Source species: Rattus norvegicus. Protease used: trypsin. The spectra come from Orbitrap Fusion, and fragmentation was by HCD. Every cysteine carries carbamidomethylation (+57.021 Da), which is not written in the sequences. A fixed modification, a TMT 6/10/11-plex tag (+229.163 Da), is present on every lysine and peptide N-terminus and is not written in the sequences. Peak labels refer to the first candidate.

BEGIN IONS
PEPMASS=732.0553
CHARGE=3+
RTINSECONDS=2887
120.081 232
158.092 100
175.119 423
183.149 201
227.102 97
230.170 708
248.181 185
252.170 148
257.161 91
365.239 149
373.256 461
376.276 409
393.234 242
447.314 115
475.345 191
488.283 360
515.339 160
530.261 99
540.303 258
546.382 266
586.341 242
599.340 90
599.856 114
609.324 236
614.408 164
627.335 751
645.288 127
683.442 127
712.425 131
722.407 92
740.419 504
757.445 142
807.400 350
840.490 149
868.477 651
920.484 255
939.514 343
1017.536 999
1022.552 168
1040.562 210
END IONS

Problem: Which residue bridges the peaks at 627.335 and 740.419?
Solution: The gap equals 113.084 and corresponds to leucine or isoleucine (L/I), which has a residue mass of 113.084.

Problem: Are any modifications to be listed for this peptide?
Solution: No modification to report.

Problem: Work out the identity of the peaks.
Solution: 120.081: imm(F), 158.092: y1-NH3+, 175.119: y1+, 230.170: cleaved tag, 257.161: y2-NH3+, 365.239: a1+, 373.256: y3+, 393.234: b1+, 488.283: y4+, 530.261: internal PLGFD, 540.303: b2+, 599.340: a3+, 609.324: b3-H2O+, 627.335: b3+, 645.288: internal PLGFDD, 712.425: a4+, 722.407: b4-H2O+, 740.419: b4+, 807.400: y7+, 868.477: b5+, 920.484: y8+, 939.514: b6+, 1017.536: y9+, 1022.552: b7-H2O+, 1040.562: b7+

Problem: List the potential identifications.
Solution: YFSLQATHPLGFDDVVR (secure, 99%)

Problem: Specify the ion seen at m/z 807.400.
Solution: The m/z 807.400 peak is y7+, meaning the last 7 residues (GFDDVVR), charge 1+.

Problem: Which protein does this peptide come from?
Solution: A-kinase anchor protein 10, mitochondrial (Akap10, A0A8I6ABZ8), residues 444 to 460; the same sequence is also encoded elsewhere (other genes: 1).